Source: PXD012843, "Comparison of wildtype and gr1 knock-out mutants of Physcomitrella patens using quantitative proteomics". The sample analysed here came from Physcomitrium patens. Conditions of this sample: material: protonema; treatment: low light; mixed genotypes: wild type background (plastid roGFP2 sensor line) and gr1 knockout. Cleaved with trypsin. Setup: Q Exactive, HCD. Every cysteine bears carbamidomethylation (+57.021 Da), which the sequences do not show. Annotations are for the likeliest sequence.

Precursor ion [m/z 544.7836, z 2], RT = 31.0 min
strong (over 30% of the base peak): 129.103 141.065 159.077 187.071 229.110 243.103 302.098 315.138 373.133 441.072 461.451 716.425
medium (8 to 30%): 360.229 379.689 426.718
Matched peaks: 716.425 [y7] | 187.071 [b2] | 302.098 [b3] | 373.133 [b4] | 129.103 [y1-H2O] | 159.077 [a2]
Shortlist:
1. ADDAAAGELKK	70%
Neutral mass: 1087.553 Da